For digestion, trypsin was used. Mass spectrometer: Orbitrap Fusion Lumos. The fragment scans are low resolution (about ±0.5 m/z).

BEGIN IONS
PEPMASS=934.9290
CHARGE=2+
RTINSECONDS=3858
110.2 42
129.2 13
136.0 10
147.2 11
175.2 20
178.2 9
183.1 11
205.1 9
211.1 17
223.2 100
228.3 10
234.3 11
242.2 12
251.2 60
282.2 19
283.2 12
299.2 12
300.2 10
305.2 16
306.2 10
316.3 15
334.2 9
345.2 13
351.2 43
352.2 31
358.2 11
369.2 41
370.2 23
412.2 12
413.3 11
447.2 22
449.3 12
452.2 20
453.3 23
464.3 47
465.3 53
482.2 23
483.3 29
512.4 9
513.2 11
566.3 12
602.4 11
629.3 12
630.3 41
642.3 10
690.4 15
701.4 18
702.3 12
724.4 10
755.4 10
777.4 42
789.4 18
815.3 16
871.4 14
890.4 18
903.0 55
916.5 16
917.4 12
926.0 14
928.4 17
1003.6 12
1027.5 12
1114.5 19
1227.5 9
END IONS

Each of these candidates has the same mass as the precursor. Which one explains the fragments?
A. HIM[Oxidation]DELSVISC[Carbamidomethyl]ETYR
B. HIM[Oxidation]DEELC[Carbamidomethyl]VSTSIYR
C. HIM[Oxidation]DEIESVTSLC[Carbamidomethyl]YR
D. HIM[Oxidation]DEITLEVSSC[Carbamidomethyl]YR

Choose A, HIM[Oxidation]DELSVISC[Carbamidomethyl]ETYR.

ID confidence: 0.99
Ions assigned:
m/z 136.0: immonium Y
m/z 175.2: y1
m/z 223.2: a2
m/z 251.2: b2
m/z 513.2: b4
m/z 642.3: b5
m/z 755.4: b6
m/z 815.3: y6
m/z 926.0: precursor-H2O²⁺
m/z 928.4: y7
m/z 1027.5: y8
m/z 1114.5: y9
m/z 1227.5: y10